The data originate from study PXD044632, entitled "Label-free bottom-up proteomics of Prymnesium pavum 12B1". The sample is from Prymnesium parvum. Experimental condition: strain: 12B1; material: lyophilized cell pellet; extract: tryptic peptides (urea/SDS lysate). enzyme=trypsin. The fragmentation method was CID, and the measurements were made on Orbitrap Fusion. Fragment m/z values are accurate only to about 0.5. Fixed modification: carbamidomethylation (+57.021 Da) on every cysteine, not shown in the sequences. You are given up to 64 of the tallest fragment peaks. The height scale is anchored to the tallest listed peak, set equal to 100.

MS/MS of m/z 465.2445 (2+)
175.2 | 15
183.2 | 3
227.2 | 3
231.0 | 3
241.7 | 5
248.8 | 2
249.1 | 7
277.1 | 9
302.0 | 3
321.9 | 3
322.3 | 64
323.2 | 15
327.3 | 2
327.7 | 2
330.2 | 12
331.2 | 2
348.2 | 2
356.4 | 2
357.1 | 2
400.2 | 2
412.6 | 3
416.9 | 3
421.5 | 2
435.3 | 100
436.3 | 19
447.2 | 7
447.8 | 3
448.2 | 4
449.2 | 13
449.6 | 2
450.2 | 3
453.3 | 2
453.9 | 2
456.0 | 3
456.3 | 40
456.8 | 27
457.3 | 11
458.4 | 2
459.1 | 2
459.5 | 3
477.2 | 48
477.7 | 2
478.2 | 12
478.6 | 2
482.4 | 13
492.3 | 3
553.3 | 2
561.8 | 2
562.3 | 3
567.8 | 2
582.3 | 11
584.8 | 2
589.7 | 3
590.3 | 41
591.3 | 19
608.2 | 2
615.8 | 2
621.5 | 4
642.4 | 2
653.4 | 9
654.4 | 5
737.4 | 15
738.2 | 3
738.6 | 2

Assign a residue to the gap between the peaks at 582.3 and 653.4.
The gap equals 71.1 and corresponds to alanine (A), which has a residue mass of 71.0.

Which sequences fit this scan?
1) EFAFLFR, probability 0.95

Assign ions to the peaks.
435.3: y3+, 322.3: y2+, 477.2: b4-H2O+, 590.3: b5-H2O+, 456.3: parent-H2O++, 436.3: y3+ M+1, 591.3: b5-H2O+ M+1, 737.4: b6-H2O+, 175.2: y1+, 330.2: b3-H2O+, 582.3: y4+, 653.4: y5+, 277.1: b2+, 249.1: a2+, 738.2: b6-H2O+ M+1

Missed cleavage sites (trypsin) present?
Count: 0.

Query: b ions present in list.
b2.

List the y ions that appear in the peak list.
y1, y2, y3, y4 and y5.